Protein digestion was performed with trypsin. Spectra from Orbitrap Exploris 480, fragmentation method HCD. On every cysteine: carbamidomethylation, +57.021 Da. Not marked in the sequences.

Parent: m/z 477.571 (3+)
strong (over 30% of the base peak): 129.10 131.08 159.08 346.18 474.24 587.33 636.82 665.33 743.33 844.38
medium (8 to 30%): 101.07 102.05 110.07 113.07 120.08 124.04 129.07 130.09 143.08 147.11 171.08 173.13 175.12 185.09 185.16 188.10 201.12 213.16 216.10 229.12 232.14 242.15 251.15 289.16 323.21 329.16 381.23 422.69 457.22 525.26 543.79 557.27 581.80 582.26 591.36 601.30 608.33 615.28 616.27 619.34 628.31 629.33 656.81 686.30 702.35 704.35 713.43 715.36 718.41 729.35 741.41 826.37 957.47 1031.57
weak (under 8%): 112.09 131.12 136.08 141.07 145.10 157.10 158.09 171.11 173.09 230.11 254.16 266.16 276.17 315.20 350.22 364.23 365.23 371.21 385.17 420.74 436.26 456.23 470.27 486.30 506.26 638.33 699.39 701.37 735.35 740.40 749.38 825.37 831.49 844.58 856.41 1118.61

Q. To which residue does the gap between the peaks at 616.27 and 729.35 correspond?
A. gap=113.08; residue=leucine or isoleucine (L/I); residue mass=113.08

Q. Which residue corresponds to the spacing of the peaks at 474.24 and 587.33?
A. A difference of 113.09 is observed; it matches leucine or isoleucine (L/I), residue mass 113.08.

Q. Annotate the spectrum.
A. {"y(12)^2": 665.33, "y(4)": 474.24, "b(8)": 844.38, "b(2)": 159.08, "y(3)": 346.18, "y(11)^2": 636.82, "a(2)": 131.08, "y(5)": 587.33, "y(1)": 175.12, "imm(Q)": 101.07, "y(4)-NH3": 457.22, "y(6)": 702.35, "b(6)": 616.27, "b(8)^2": 422.69, "y(10)^2": 601.30, "y(12)-NH3^2": 656.81, "int DL-CO": 201.12, "b(8)-H2O": 826.37, "y(2)": 232.14, "y(9)^2": 543.79, "b(9)": 957.47, "int LQ": 242.15, "int GA": 129.07, "int DL": 229.12, "y(3)-NH3": 329.16, "b(7)": 729.35, "y(4)-H2O": 456.23, "b(3)": 230.11, "imm(R-NH3)": 112.09, "b(2)-H2O": 141.07, "y(1)-NH3": 158.09}

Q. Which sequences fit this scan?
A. TGADRDLDLQNGR - 99%